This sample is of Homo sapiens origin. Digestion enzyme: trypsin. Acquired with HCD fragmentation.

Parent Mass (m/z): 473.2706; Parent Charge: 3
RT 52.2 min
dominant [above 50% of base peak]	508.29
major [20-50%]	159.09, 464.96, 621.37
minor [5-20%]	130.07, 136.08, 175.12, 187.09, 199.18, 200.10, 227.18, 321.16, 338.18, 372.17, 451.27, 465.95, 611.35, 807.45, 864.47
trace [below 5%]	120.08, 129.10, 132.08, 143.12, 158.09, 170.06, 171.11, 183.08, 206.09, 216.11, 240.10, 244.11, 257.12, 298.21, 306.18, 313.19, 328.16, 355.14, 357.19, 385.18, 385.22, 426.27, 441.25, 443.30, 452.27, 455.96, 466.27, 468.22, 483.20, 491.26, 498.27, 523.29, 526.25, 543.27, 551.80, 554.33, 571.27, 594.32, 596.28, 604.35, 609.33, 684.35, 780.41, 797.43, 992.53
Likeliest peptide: ILAQQGWLGLYR
Reliability: firm, 99%
Mods: none; Mass error: +1.6 ppm; Protein match: Mitochondrial carrier protein SCaMC-3L (SLC25A41, Q8N5S1); Location: 330-341; Observed mass: 1416.790 Da
Annotated peaks:
m/z 136.08: Imm-Y
m/z 143.12: internal-LG-CO
m/z 158.09: y1-NH3
m/z 159.09: Imm-W
m/z 171.11: internal-LG
m/z 175.12: y1
m/z 199.18: a2
m/z 200.10: internal-AQ
m/z 216.11: internal-GW-CO
m/z 227.18: b2
m/z 244.11: internal-GW
m/z 257.12: internal-QQ
m/z 298.21: b3
m/z 313.19: internal-LAQ
m/z 321.16: y2-NH3
m/z 328.16: internal-AQQ
m/z 338.18: y2
m/z 357.19: internal-GWL
m/z 372.17: internal-QGW
m/z 385.18: internal-AQQG
m/z 426.27: b4
m/z 441.25: internal-LAQQ
m/z 451.27: y3
m/z 491.26: y4-NH3
m/z 508.29: y4
m/z 554.33: b5
m/z 594.32: b6-NH3
m/z 604.35: y5-NH3
m/z 611.35: b6
m/z 621.37: y5
m/z 797.43: b7
m/z 807.45: y6
m/z 864.47: y7
m/z 992.53: y8